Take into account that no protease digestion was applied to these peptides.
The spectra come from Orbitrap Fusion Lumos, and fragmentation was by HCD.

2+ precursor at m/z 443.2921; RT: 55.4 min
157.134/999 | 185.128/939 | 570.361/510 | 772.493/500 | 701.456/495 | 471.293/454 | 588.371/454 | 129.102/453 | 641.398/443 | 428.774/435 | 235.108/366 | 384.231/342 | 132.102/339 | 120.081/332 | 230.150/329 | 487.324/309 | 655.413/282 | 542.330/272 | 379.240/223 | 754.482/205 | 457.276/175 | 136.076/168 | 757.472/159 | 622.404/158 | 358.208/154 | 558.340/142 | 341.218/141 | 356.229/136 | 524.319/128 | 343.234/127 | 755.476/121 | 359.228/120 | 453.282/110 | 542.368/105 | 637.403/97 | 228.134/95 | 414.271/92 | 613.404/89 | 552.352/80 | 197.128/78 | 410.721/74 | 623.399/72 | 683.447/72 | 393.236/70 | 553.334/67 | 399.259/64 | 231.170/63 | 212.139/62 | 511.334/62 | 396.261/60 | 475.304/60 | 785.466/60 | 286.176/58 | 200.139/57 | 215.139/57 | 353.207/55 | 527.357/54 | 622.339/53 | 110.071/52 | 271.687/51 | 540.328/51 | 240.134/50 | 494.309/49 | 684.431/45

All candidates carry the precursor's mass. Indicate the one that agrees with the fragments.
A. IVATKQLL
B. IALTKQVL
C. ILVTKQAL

IALTKQVL, option B.

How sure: 0.99
Labelled peaks: 132.102 (y1+), 157.134 (a2+), 185.128 (b2+), 197.128 (LT-H2O internal), 200.139 (QV-CO internal), 212.139 (TK-H2O internal), 215.139 (LT internal), 228.134 (QV internal), 230.150 (TK internal), 231.170 (y2+), 286.176 (y5-NH3++), 341.218 (y3-H2O+), 343.234 (LTK internal), 356.229 (KQV internal), 358.208 (TKQ internal), 359.228 (y3+), 399.259 (b4+), 414.271 (ALTK internal), 457.276 (TKQV internal), 471.293 (LTKQ internal), 487.324 (y4+), 527.357 (b5+), 570.361 (y5-H2O+), 588.371 (y5+), 637.403 (b6-H2O+), 655.413 (b6+), 683.447 (y6-H2O+), 684.431 (y6-NH3+), 701.456 (y6+), 754.482 (b7+), 772.493 (y7+)